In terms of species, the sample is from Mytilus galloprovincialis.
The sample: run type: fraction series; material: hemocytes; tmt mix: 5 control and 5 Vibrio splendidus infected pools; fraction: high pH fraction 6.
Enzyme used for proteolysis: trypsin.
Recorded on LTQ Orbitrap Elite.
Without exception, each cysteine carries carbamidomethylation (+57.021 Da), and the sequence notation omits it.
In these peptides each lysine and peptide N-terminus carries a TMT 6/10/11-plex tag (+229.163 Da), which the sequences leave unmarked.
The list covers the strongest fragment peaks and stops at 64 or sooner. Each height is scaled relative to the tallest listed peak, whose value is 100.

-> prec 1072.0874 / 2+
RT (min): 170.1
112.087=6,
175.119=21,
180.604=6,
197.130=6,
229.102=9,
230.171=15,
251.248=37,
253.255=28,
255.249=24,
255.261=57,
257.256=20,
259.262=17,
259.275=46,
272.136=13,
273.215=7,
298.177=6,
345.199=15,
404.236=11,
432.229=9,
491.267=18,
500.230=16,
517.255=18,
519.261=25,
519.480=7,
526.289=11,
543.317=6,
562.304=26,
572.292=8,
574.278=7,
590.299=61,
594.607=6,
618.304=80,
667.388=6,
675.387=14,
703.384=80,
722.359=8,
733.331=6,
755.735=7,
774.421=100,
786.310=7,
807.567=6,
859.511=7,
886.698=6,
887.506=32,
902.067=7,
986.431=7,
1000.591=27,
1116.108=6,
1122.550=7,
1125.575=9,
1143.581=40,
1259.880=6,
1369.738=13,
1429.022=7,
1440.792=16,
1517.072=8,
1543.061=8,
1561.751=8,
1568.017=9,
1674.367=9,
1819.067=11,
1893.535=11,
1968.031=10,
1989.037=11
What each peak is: {"112.087": "imm(R-NH3)", "175.119": "y1", "197.130": "internal PV", "229.102": "internal PM", "230.171": "tag ion", "272.136": "y2-NH3", "298.177": "internal PVT", "345.199": "b1", "404.236": "a2", "432.229": "b2", "491.267": "a3", "500.230": "y4-NH3", "517.255": "y4", "519.261": "b3", "526.289": "internal PVTLD", "562.304": "a4", "572.292": "y10^2", "590.299": "b4", "618.304": "y5", "675.387": "a5", "703.384": "b5", "733.331": "y6", "774.421": "b6", "859.511": "a7", "887.506": "b7", "1000.591": "b8", "1125.575": "y10-H2O", "1143.581": "y10", "1369.738": "y12", "1440.792": "y13"}
Assignment: DSSALAILPVTLDTPMNR
Match confidence: confident
Formula: C90[13C]4H160N23[15N]O30S
Error: +2.1 ppm
Bond coverage: 12 of 17
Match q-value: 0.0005
Neutral mass: 2142.160 Da
Stretches of unproven order: P9-L12, P15-N17